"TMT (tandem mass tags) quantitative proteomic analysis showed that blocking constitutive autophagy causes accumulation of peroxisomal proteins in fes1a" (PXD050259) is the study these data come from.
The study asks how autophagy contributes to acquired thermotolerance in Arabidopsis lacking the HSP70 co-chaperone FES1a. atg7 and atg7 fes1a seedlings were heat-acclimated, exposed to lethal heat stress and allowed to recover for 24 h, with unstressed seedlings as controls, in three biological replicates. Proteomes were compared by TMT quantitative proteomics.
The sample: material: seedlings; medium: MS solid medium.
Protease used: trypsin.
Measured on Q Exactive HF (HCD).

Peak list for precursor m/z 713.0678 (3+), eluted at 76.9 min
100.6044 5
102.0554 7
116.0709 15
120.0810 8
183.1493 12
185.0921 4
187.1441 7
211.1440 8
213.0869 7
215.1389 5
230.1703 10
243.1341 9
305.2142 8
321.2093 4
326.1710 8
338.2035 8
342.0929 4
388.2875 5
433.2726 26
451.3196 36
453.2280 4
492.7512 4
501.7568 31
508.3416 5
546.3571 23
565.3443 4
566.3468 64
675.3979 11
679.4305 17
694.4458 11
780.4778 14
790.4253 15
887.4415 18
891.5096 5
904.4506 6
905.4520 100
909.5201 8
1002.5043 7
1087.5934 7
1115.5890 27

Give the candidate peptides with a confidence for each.
  [TMTpro]-QLEDDPLLETLDK[TMTpro] | 0.99

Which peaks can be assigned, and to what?
y1+ (451.3196); y2+ (566.3468); y3+ (679.4305); y4+ (780.4778); y5+ (909.5201); b1+ (433.2726); b2+ (546.3571); b3+ (675.3979); b4+ (790.4253); b5+ (905.4520); b6+ (1002.5043); b7+ (1115.5890); y5-H2O+ (891.5096); b5-H2O+ (887.4415); a7+ (1087.5934); PL-CO internal (183.1493); DP-CO internal (185.0921); TL-CO internal (187.1441); PL internal (211.1440); DP internal (213.0869); TL internal (215.1389); LE internal (243.1341); DPL internal (326.1710); E immonium (102.0554); tag ion (305.2142)

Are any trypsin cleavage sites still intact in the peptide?
Zero.

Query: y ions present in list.
y1, y2, y3, y4 and y5.

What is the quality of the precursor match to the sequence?
The calculated m/z comes out at 713.0676, for an error of +0.2 ppm.